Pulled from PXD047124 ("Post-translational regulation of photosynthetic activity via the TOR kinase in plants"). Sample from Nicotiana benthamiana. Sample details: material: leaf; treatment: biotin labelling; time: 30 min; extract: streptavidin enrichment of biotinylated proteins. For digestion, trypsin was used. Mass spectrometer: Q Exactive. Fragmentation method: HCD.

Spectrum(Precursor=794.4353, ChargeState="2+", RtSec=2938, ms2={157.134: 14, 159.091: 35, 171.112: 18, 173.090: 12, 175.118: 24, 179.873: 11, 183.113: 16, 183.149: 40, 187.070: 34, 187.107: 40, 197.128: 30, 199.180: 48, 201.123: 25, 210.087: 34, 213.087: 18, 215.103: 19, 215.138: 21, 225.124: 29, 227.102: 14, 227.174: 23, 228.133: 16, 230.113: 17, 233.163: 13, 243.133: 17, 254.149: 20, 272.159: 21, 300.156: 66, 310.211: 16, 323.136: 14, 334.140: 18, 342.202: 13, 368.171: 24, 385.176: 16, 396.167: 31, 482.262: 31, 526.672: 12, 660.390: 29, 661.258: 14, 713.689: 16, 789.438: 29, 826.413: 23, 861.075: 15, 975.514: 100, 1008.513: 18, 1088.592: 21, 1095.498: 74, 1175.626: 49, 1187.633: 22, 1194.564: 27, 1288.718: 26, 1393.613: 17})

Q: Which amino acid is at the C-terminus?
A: Lysine, written K.

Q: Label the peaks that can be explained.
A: 975.514 y8; 300.156 b3; 1175.626 y10; 159.091 imm. W; 187.070 b2; 482.262 b5-H2O; 660.390 y6; 789.438 y7; 1288.718 y11; 1088.592 y9; 272.159 a3; 342.202 internal DII

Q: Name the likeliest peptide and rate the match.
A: EGILSIWETADIIK (confidence 99%)

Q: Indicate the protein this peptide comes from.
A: fructokinase (LOC104222237, A0A1U7WAR5, Nicotiana sylvestris), residues 246 to 259 (other genes whose proteins hold it: 1).